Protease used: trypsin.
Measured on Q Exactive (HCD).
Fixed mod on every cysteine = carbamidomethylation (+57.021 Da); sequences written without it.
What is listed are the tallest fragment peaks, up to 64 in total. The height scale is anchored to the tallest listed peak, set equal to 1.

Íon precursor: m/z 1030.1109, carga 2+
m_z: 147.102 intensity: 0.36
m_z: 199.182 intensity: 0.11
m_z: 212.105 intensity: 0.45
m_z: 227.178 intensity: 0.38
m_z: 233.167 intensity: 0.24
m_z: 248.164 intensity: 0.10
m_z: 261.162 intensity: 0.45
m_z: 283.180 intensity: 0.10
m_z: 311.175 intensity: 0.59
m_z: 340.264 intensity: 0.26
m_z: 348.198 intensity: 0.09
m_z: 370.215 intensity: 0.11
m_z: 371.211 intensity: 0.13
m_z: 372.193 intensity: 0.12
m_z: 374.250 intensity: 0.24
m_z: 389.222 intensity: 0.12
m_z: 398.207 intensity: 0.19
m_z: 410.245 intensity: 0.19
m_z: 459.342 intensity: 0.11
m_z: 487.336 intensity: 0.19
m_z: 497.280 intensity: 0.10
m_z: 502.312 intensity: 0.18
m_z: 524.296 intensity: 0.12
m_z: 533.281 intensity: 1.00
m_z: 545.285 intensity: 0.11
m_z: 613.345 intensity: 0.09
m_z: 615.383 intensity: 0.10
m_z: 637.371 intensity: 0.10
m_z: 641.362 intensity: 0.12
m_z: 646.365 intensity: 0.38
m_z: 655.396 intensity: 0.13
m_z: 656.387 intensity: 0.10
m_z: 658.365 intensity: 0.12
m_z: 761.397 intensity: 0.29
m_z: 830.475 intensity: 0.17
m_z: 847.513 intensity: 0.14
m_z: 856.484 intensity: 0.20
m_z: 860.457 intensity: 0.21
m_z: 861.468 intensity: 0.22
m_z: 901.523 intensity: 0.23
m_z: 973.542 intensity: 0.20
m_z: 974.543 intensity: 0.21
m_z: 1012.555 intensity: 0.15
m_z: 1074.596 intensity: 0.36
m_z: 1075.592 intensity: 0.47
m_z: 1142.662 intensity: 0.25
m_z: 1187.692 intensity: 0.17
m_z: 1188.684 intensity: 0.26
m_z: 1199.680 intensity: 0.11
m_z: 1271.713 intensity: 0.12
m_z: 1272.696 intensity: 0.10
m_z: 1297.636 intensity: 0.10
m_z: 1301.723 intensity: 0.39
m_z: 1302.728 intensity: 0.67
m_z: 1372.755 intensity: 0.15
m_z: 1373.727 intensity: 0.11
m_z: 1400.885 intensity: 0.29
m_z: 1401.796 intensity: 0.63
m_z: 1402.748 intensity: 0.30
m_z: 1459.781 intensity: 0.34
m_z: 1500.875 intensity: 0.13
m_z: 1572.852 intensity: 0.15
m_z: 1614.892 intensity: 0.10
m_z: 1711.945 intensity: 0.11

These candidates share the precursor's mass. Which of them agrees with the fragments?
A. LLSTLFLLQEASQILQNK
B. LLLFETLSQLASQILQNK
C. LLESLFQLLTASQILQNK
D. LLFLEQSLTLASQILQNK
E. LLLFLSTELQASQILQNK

E

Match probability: 99%
Fragment matches:
* 261.162 = y2+
* 227.178 = b2+
* 1459.781 = y13+
* 340.264 = b3+
* 1142.662 = y10+
* 374.250 = internal LLF
* 901.523 = y8+
* 860.457 = y15++
* 973.542 = y17++
* 487.336 = b4+
* 502.312 = y4+
* 830.475 = y7+
* 1012.555 = y9-NH3+
* 1372.755 = y12+
* 1572.852 = y14+
* 1271.713 = y11+
* 389.222 = y3+
* 372.193 = y3-NH3+
* 199.182 = a2+
* 615.383 = y5+
Probable co-eluting peptide: IFSPNVVNLTLVDLPGMTK, charge 2, m/z 1029.58; its peaks: y2+ 248.164, y5+ 533.281, y6+ 646.365, b6+ 658.365, y7+ 761.397, y10+ 1074.596, y12+ 1301.723